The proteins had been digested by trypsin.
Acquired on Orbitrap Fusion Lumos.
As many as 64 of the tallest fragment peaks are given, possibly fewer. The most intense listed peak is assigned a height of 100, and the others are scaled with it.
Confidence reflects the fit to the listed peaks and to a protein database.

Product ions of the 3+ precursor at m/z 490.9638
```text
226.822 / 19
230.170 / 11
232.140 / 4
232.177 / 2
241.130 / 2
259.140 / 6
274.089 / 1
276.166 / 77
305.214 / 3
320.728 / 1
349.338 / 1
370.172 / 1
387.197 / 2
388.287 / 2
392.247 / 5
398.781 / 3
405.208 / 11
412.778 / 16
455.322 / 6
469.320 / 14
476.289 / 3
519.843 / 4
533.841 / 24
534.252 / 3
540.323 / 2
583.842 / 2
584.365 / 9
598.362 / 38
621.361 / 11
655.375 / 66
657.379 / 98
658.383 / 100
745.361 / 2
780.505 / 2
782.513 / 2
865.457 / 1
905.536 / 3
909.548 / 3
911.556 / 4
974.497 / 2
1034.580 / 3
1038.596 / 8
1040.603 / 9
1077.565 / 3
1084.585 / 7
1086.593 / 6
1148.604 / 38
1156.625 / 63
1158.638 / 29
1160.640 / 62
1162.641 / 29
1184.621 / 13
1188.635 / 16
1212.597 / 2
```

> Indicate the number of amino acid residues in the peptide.
7 residues long.

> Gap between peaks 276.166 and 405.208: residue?
Measured gap 129.042 versus residue mass 129.043: a match to glutamate (E).

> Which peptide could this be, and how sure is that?
* [TMTpro]-SK[TMTpro]IEETR (99%)

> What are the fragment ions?
276.166 y2, 598.362 b5²⁺, 533.841 b4²⁺, 412.778 b2²⁺, 469.320 b3²⁺, 405.208 y3, 259.140 y2-NH3, 392.247 b1, 305.214 whole tag, 534.252 y4, 540.323 y6²⁺, 387.197 y3-H2O

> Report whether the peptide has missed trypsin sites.
Uncut after K2; total 1.

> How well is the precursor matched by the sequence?
Error -0.2 ppm vs. calculated m/z 490.9639.